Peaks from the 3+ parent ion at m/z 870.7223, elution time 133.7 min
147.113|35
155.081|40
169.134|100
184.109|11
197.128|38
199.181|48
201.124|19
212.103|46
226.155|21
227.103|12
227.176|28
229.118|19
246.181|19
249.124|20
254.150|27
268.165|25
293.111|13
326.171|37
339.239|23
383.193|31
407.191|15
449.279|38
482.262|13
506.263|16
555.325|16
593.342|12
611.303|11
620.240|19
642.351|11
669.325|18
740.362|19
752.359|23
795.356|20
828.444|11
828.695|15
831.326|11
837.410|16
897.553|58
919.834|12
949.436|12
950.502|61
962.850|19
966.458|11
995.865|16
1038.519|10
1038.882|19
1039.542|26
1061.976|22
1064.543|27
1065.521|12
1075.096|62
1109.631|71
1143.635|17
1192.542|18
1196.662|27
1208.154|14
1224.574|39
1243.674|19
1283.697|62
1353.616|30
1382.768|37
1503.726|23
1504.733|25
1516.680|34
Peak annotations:
147.11 → y1
1504.73 → y13 isotope
1503.73 → y13
752.36 → y13²⁺
1061.98 → y18²⁺
249.12 → a2
837.41 → y7
593.34 → y5
1065.52 → y9
Proposed sequence: EFPNPEMFDPGHFLDEN[+0.9840]GNFKK
Reliability: 80%
Precursor neutral mass: 2609.145 Da

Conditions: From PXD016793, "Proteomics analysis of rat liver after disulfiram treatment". Sample from Rattus norvegicus. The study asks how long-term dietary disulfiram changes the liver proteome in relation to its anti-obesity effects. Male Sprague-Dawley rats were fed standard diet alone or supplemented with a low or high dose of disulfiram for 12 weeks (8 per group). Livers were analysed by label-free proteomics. Sample details: strain: Sprague-Dawley; material: liver; treatment: none (standard diet alone); dose: 0 mg/kg body weight; medium: standard diet; time: 12 weeks. Proteins were proteolysed with trypsin. Spectra from Q Exactive, fragmentation method HCD.